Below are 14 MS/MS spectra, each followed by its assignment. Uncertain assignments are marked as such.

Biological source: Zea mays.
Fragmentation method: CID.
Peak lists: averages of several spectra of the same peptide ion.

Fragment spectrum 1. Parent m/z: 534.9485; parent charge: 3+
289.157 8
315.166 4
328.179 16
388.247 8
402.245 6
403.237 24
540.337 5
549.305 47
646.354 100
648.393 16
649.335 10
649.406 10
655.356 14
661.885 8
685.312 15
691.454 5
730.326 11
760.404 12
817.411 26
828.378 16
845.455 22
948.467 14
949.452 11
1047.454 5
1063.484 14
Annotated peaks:
m/z 289.16: y2
m/z 315.17: y5-NH3(2+)
m/z 328.18: b3
m/z 402.25: y3
m/z 540.34: b5
m/z 549.31: y4
m/z 646.35: y5
m/z 655.36: b6
m/z 760.40: y6
m/z 817.41: y7
m/z 948.47: y8
m/z 1063.48: y9
Proposed sequence: IDVVIDMGNPFLNR (very strong)
Mods: none

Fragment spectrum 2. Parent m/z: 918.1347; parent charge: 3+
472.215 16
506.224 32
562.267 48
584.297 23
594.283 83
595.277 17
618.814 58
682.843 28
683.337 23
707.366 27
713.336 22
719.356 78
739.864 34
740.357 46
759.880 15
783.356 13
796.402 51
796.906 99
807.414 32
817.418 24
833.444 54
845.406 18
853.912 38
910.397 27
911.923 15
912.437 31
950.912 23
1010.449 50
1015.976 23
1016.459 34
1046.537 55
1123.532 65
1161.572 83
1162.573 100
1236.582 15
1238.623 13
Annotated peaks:
m/z 594.28: y5
m/z 595.28: y5 isotope
m/z 683.34: int(PIC(cam)QAI)
m/z 707.37: y6
m/z 1010.45: b9
m/z 1046.54: y9
m/z 1123.53: b10
m/z 1161.57: y10
m/z 1162.57: y10 isotope
Proposed sequence: IPDDPIC(cam)QAILQNLDEPLIC(cam)TSVK (strong)
Mods: carbamidomethylation on C7 and carbamidomethylation on C20

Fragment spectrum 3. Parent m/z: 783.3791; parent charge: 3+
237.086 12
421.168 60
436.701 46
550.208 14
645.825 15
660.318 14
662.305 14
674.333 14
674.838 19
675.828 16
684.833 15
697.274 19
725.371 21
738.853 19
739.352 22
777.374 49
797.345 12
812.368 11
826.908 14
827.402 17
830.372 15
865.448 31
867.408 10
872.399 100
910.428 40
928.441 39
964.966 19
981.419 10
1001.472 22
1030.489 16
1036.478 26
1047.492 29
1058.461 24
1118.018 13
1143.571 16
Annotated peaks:
m/z 436.70: y7(2+)
m/z 645.83: b11(2+)
m/z 660.32: y5
m/z 674.33: b12(2+)
m/z 674.84: b12(2+) isotope
m/z 738.85: b13(2+)
m/z 739.35: b13(2+) isotope
m/z 812.37: b7-H2O
m/z 830.37: b7
m/z 872.40: y7
m/z 1030.49: b9
m/z 1036.48: y18(2+)
m/z 1058.46: y9
m/z 1118.02: y19(2+)
m/z 1143.57: b10
Proposed sequence: IYDGMLHSLLFGEPDENIER (strong)
Mods: none

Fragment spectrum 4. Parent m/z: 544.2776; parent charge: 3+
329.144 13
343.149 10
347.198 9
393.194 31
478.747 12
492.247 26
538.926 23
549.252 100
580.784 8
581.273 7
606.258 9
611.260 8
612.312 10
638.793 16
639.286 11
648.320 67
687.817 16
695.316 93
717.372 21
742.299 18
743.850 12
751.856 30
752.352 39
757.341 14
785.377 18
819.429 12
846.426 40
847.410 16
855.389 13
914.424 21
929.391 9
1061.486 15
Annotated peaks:
m/z 329.14: int(NDV)
m/z 347.20: y3
m/z 393.19: y7(2+)
m/z 492.25: b8(2+)
m/z 549.25: y5
m/z 580.78: y10(2+)
m/z 648.32: y6
m/z 695.32: y12(2+)
m/z 717.37: b6
m/z 751.86: y13(2+)
m/z 752.35: y13(2+) isotope
m/z 785.38: y7
m/z 846.43: b7
m/z 914.42: y8
m/z 1061.49: y9
Proposed sequence: KINDVFEHVSDATR (very strong)
Mods: none

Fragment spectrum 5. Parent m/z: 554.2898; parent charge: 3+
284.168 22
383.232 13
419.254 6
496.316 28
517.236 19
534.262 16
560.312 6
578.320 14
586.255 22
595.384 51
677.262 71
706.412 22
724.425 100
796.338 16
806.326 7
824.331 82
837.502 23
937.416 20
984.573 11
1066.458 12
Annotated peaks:
m/z 284.17: y2
m/z 383.23: y3
m/z 419.25: y7(2+)
m/z 496.32: y4
m/z 517.24: b4
m/z 534.26: int(LC(cam)FI)
m/z 595.38: y5
m/z 677.26: b5
m/z 706.41: y6-H2O
m/z 724.43: y6
m/z 796.34: a6
m/z 806.33: b6-H2O
m/z 824.33: b6
m/z 837.50: y7
m/z 937.42: b7
m/z 984.57: y8
m/z 1066.46: b8
Proposed sequence: KDC(cam)LC(cam)FIEVIVHK (very strong)
Mods: carbamidomethylation on C3 and carbamidomethylation on C5

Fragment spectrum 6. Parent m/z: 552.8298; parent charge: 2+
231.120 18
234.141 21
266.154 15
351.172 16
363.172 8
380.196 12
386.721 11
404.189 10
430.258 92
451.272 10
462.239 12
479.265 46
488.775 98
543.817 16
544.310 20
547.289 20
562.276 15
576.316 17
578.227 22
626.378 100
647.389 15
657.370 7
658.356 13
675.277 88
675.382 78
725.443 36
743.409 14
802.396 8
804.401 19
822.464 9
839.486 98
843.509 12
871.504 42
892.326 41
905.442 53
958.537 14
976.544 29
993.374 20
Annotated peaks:
m/z 234.14: y2
m/z 266.15: b2
m/z 351.17: int(HNV)
m/z 363.17: b3-NH3
m/z 380.20: b3
m/z 386.72: b7(2+)
m/z 430.26: y4
m/z 451.27: a4
m/z 462.24: b4-NH3
m/z 479.27: b4
m/z 488.78: y9(2+)
m/z 543.82: precursor-H2O(2+)
m/z 544.31: precursor-NH3(2+)
m/z 576.32: b5
m/z 626.38: y6
m/z 647.39: a6
m/z 657.37: b6-H2O
m/z 658.36: b6-NH3
m/z 675.38: b6
m/z 725.44: y7
m/z 822.46: y8-NH3
m/z 839.49: y8
m/z 843.51: a8
m/z 871.50: b8
m/z 958.54: b9
m/z 976.54: y9
Proposed sequence: KHNVPVPVSK (very strong)
Mods: none

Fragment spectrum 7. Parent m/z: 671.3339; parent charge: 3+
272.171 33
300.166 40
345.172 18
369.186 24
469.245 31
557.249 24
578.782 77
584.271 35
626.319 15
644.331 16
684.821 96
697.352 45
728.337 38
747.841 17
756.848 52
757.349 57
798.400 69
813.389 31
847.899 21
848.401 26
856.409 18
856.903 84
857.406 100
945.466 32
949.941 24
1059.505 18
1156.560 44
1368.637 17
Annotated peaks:
m/z 272.17: a2
m/z 300.17: b2
m/z 345.17: int(SLGS)
m/z 369.19: b3-H2O
m/z 469.25: y4
m/z 578.78: y10(2+)
m/z 584.27: y5
m/z 626.32: b6-H2O
m/z 644.33: b6
m/z 684.82: y12(2+)
m/z 697.35: y6
m/z 728.34: y13(2+)
m/z 747.84: y14-H2O(2+)
m/z 756.85: y14(2+)
m/z 757.35: y14(2+) isotope
m/z 798.40: y7
m/z 813.39: y15(2+)
m/z 847.90: y16-H2O(2+)
m/z 848.40: y16-H2O(2+) isotope
m/z 856.41: b8
m/z 856.90: y16(2+)
m/z 857.41: y16(2+) isotope
m/z 945.47: y8
m/z 949.94: y17(2+)
m/z 1059.51: y9
m/z 1156.56: y10
m/z 1368.64: y12
Proposed sequence: IWSLGSPDPNFTLDGHQK (very strong)
Mods: none

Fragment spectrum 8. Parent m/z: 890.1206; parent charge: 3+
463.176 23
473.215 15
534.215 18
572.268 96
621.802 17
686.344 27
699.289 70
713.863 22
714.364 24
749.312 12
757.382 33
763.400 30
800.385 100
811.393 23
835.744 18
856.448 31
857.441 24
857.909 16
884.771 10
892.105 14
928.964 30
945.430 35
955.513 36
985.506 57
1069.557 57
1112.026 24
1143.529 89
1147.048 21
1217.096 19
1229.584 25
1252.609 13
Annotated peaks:
m/z 473.22: y8(2+)
m/z 572.27: y10(2+)
m/z 621.80: y11(2+)
m/z 686.34: b7
m/z 749.31: y6
m/z 757.38: b8
m/z 800.39: y14(2+)
m/z 856.45: b9
m/z 857.44: b9 isotope
m/z 945.43: y8
m/z 955.51: b10
m/z 1069.56: b11
m/z 1143.53: y10
Proposed sequence: LAGMVDVAVVNPPYVPTPVEEVGC(cam)R (strong)
Mods: carbamidomethylation on C24

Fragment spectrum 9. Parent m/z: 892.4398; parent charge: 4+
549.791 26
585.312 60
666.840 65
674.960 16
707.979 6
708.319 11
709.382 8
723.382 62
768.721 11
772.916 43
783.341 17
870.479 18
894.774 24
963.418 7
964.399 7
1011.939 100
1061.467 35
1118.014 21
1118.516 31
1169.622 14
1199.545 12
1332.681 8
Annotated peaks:
m/z 549.79: b10(2+)
m/z 585.31: b11(2+)
m/z 666.84: b12(2+)
m/z 674.96: y17(3+)
m/z 707.98: y18(3+)
m/z 708.32: y18(3+) isotope
m/z 723.38: b13(2+)
m/z 772.92: b14(2+)
m/z 783.34: y6
m/z 870.48: b8
m/z 963.42: y16(2+)
m/z 1011.94: y17(2+)
m/z 1061.47: y18(2+)
m/z 1118.01: y19(2+)
m/z 1118.52: y19(2+) isotope
m/z 1169.62: b11
m/z 1199.55: y20(2+)
m/z 1332.68: b12
Proposed sequence: LFARPDVAIDAYIVPSQDAHQSEFIAEC(cam)FTR (strong)
Mods: carbamidomethylation on C28

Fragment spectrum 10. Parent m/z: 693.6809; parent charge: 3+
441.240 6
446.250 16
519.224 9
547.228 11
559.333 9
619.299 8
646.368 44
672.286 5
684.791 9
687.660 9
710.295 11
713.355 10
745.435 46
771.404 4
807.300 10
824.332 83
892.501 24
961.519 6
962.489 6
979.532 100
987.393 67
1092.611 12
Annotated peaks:
m/z 446.25: y4
m/z 547.23: b5
m/z 559.33: y5
m/z 646.37: y6
m/z 687.66: precursor-H2O(3+)
m/z 710.30: b6
m/z 745.44: y7
m/z 807.30: b7-NH3
m/z 824.33: b7
m/z 892.50: y8
m/z 961.52: y9-H2O
m/z 979.53: y9
m/z 987.39: b8
m/z 1092.61: y10
Proposed sequence: KTSDDYNYISFVSLLADK (very strong)
Mods: none

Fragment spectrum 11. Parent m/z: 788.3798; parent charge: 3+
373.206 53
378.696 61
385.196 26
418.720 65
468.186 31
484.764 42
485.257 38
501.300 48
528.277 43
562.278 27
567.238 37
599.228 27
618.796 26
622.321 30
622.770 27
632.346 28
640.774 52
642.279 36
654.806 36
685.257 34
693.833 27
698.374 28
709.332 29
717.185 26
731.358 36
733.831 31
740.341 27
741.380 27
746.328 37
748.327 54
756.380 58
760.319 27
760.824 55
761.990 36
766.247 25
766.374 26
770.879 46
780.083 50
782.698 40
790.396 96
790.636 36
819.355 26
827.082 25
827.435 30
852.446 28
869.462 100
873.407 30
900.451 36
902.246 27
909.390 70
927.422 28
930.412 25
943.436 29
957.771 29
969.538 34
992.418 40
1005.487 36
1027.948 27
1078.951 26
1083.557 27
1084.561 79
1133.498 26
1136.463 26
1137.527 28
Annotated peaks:
m/z 373.21: y3
m/z 378.70: b7(2+)
m/z 484.76: b9(2+)
m/z 485.26: b9(2+) isotope
m/z 501.30: y4
m/z 528.28: b5
m/z 567.24: y10(2+)
m/z 640.77: y11(2+)
m/z 756.38: b7
m/z 782.70: precursor-NH3(3+)
m/z 852.45: b8-NH3
m/z 869.46: b8
m/z 930.41: y8-NH3
m/z 1083.56: b10
m/z 1133.50: y10
Proposed sequence: KN(deam)NVALDIVDFGESDDEKPEK (weak) / KNN(deam)VALDIVDFGESDDEKPEK (weak)
These differ only in where the modification sits.

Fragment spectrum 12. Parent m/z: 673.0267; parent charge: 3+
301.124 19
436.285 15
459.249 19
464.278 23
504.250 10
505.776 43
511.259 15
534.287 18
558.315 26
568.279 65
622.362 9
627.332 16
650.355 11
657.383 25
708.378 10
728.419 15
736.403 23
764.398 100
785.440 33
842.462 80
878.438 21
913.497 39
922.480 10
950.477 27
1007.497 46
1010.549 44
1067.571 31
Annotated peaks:
m/z 301.12: b2
m/z 459.25: y4
m/z 464.28: int(PLGPV)
m/z 504.25: b9(2+)
m/z 505.78: y11(2+)
m/z 511.26: b4
m/z 534.29: y12(2+)
m/z 558.32: y5
m/z 568.28: b5
m/z 627.33: y13(2+)
m/z 650.36: int(PLGPVW)
m/z 657.38: y6
m/z 728.42: y7
m/z 736.40: a7
m/z 764.40: b7
m/z 785.44: y8
m/z 842.46: y9
m/z 878.44: b18-H2O(2+)
m/z 913.50: y10
m/z 922.48: a8
m/z 950.48: b8
m/z 1007.50: b9
m/z 1010.55: y11
m/z 1067.57: y12
Proposed sequence: HYPLGPVWGPAGGAVVSQPK (very strong)
Mods: none

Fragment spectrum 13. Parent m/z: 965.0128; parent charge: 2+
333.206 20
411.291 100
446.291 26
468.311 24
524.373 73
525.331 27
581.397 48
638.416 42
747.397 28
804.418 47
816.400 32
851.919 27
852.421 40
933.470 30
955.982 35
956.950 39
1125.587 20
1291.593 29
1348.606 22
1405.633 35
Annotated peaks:
m/z 333.21: y3
m/z 411.29: b4
m/z 446.29: y4
m/z 524.37: b5
m/z 581.40: b6
m/z 638.42: b7
m/z 747.40: y7
m/z 804.42: y8
m/z 816.40: y16(2+)
m/z 851.92: y17(2+)
m/z 852.42: y17(2+) isotope
m/z 1125.59: b11
m/z 1291.59: y12
m/z 1348.61: y13
m/z 1405.63: y14
Proposed sequence: IIALLGGPC(cam)TEGPGM(ox)IVSK (very strong)
Mods: carbamidomethylation on C9 and oxidation on M15

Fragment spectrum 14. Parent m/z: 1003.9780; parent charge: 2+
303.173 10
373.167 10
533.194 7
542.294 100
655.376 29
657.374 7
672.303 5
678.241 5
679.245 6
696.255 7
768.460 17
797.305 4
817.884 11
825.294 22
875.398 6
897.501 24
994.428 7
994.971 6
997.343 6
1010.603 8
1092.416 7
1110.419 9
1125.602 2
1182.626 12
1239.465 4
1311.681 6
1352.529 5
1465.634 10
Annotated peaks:
m/z 303.17: y3
m/z 373.17: b4
m/z 533.19: b5
m/z 542.29: y6
m/z 655.38: y7
m/z 678.24: b6-H2O
m/z 696.26: b6
m/z 768.46: y8
m/z 797.31: a7
m/z 817.88: y15(2+)
m/z 825.29: b7
m/z 875.40: y16(2+)
m/z 897.50: y9
m/z 997.34: b9
m/z 1092.42: b10-H2O
m/z 1110.42: b10
m/z 1125.60: y11
m/z 1182.63: y12
m/z 1239.47: b11
m/z 1311.68: y13
m/z 1465.63: b13
Proposed sequence: GTVDC(cam)YEGDIELLPAAGAR (very strong)
Mods: carbamidomethylation on C5